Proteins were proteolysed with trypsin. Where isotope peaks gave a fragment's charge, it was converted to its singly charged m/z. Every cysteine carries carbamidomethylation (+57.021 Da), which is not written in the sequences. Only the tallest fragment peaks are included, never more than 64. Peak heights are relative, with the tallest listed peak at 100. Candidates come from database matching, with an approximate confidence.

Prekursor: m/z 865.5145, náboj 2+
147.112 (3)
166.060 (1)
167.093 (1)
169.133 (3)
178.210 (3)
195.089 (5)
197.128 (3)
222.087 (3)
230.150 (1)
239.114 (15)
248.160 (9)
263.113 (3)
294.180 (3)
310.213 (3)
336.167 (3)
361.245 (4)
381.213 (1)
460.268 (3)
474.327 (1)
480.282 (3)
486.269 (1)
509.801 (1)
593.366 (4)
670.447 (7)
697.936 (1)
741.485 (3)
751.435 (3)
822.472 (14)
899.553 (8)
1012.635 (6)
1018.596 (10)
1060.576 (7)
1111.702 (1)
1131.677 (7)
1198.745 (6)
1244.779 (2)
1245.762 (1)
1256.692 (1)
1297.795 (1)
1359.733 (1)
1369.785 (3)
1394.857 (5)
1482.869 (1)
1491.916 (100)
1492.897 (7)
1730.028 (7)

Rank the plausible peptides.
THPPVSVLSAAPVLITK (99%)

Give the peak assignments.
y1 at 147.112, int PV-CO at 169.133, int PV at 197.128, y2-H2O at 230.150, b2 at 239.114, y2 at 248.160, int PPV at 294.180, int PVL at 310.213, b3 at 336.167, y3 at 361.245, int PPVS at 381.213, y4 at 474.327, int PPVSV at 480.282, b10-H2O++ at 486.269, int PPVSVL at 593.366, y6 at 670.447, y14++ at 697.936, y7 at 741.485, y9 at 899.553, y10 at 1012.635, b11 at 1060.576, y11 at 1111.702, y12 at 1198.745, b13 at 1256.692, y13 at 1297.795, b14 at 1369.785, y14 at 1394.857, b15 at 1482.869, y15 at 1491.916, precursor at 1730.028

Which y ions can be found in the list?
y1, y2, y3, y4, y6, y7, y9, y10, y11, y12, y13, y14 and y15.

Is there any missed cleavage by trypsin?
No missed sites.

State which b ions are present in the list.
b2, b3, b11, b13, b14 and b15.